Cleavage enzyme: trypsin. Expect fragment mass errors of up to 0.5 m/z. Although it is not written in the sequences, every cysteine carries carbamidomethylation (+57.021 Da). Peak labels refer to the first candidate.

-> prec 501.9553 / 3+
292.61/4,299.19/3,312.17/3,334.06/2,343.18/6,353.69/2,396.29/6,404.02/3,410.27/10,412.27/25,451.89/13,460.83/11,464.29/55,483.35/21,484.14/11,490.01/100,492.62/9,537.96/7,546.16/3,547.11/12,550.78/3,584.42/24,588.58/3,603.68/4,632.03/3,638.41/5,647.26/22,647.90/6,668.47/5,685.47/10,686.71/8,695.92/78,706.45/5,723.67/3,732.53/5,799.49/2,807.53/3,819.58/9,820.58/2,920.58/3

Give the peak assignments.
y2 +NR[Label:13C(6)15N(4)] = 299.19; y3 +I = 412.27; y4 +A = 483.35; y5 +T = 584.42; y6 +T = 685.47; y6^2 = 343.18; y8^2 +EI = 464.29; y11^2 +TK[Label:13C(6)15N(2)]E = 647.26; y12^2 +P = 695.92; b3 +IPT = 312.17; b6 +K[Label:13C(6)15N(2)]EE = 706.45; b7 +I = 819.58; b7^2 = 410.27; b8 +T = 920.58; b8^2 = 460.83; b10^2 +TA = 547.11; y6-17 = 668.47; y11-18^2 = 638.41; b8-18^2 = 451.89; b10-18^2 = 537.96; b7 isotope = 820.58

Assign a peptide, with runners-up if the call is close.
IPTK[Label:13C(6)15N(2)]EEITTAINR[Label:13C(6)15N(4)]
Probability: 0.99
Runners-up: -

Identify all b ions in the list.
b3, b6, b7, b8 and b10.

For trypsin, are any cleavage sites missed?
Zero.

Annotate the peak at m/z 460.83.
m/z 460.83: b8^2, the first 8 residues (IPTKEEIT), charge 2+.

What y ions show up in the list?
y2, y3, y4, y5, y6, y8, y11 and y12.